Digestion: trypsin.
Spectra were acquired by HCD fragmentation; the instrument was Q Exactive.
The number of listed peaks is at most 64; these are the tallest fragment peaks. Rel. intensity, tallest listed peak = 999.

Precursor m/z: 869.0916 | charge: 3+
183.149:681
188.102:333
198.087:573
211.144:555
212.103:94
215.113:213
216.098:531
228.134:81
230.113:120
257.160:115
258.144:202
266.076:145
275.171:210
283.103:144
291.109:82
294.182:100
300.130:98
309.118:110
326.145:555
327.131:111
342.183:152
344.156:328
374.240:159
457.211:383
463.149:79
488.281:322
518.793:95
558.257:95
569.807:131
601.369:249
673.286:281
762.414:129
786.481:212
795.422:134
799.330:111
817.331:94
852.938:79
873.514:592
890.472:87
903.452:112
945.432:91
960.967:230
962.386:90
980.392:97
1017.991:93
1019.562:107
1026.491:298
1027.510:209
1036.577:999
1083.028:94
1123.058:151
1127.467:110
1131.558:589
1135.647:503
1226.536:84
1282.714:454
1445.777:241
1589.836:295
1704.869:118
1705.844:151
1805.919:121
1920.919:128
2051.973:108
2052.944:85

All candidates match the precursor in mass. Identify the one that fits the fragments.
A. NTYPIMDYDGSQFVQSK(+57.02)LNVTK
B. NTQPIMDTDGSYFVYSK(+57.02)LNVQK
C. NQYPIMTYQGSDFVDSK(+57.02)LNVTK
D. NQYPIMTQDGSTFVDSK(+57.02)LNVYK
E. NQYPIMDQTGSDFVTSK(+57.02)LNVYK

The answer is B.

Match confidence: 0.90
Interpreted peaks:
275.171  y(2)
374.240  y(3)
488.281  y(4)
601.369  y(5)
786.481  y(6)
873.514  y(7)
1036.577  y(8)
518.793  y(8)^2+
1135.647  y(9)
1282.714  y(10)
1445.777  y(11)
1589.836  y(13)
795.422  y(13)^2+
1704.869  y(14)
852.938  y(14)^2+
1805.919  y(15)
903.452  y(15)^2+
1920.919  y(16)
960.967  y(16)^2+
2051.973  y(17)
1026.491  y(17)^2+
1083.028  y(18)^2+
1131.558  y(19)^2+
216.098  b(2)
344.156  b(3)
257.160  y(2)-H2O
258.144  y(2)-NH3
198.087  b(2)-H2O
326.145  b(3)-H2O
327.131  b(3)-NH3
188.102  a(2)
183.149  internal-PI-CO
211.144  internal-PI
212.103  internal-TQ-H2O
228.134  internal-LN
230.113  internal-TQ
342.183  internal-PIM
457.211  internal-PIMD
463.149  internal-MDTD
558.257  internal-PIMDT
673.286  internal-PIMDTD